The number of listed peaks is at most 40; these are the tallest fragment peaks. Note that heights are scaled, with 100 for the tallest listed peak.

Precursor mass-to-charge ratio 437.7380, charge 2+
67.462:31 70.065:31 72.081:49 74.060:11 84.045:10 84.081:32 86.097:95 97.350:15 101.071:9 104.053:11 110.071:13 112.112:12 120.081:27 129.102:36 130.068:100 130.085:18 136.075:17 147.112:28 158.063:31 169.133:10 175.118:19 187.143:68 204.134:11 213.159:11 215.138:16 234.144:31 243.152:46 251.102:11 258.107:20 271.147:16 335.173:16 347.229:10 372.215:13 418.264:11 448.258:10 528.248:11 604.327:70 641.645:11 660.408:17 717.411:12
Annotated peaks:
| m/z | ion |
|---|---|
| 147.112 | y1 +K |
| 234.144 | y2 +S |
| 347.229 | y3 +L |
| 418.264 | y4 +A |
| 604.327 | y6 +GE |
| 717.411 | y7 +L |
| 158.063 | b1 +(+26.02)-M |
| 271.147 | b2 +L |
| 528.248 | b5 +GEA |
| 129.102 | y1-H2O |
| 130.085 | y1-NH3 |
| 130.068 | a1 |
| 243.152 | a2 |
| 258.107 | int GEA |
| 84.045 | immonium E-H2O |
| 84.081 | immonium K-NH3 |
| 86.097 | immonium L/I |
| 104.053 | immonium M |
Top hit: (+26.02)-MLGEALSK
Estimated probability: 85%
Lower-ranked matches: another sequence or form (prob. 15%)
Precursor mass error: -1.8 ppm; Backbone bonds with an ion: 6 of 7; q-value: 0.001; Protein's organism: Canis lupus; Precursor neutral mass: 873.461 Da

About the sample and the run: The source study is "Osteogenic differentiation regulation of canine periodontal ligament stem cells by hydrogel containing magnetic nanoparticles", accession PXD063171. Organism: Canis lupus lupus. Recorded for this sample: material: periodontal ligament stem cells. Digestion: trypsin. Acquisition was done on Q Exactive.